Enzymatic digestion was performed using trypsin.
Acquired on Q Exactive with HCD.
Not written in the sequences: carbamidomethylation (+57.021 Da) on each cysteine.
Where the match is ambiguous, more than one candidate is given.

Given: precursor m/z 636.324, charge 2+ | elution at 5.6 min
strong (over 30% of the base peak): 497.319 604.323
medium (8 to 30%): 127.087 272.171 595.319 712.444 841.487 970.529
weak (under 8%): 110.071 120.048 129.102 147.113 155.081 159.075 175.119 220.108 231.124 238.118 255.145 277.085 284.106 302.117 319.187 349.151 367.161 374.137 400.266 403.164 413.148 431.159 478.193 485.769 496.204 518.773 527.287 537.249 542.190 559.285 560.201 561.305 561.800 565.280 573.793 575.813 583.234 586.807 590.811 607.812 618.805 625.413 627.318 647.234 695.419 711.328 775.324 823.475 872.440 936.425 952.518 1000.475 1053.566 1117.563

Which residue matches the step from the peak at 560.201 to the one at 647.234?
The spacing comes out at 87.033. That corresponds to serine (S), residue mass 87.032.

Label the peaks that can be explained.
y1+	175.119
y2+	272.171
y3+	400.266
y4+	497.319
y5+	625.413
y6+	712.444
y7+	841.487
y8+	970.529
y8++	485.769
y9+	1117.563
y9++	559.285
y10++	607.812
b2+	155.081
b3+	302.117
b4+	431.159
b5+	560.201
b6+	647.234
b7+	775.324
b9+	1000.475
y2-NH3+	255.145
y6-NH3+	695.419
y7-H2O+	823.475
y8-H2O+	952.518
y9-CH4SO+	1053.566
y9-CH4SO++	527.287
y10-CH4SO++	575.813
b3-CH4SO+	238.118
b3-H2O+	284.106
b4-CH4SO+	367.161
b4-H2O+	413.148
b5-CH4SO+	496.204
b5-H2O+	542.190
b6-CH4SO+	583.234
b7-CH4SO+	711.328
a2+	127.087
a4+	403.164
precursor-CH4SO++	604.323
precursor-H2O++	627.318
internal M(+15.99)E	277.085
internal PM(+15.99)E	374.137

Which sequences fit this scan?
GPM(+15.99)EESKPKPR
Reliability: near certain

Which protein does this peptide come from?
Troponin T, cardiac muscle (TNNT2, P45379), residues 68 to 78.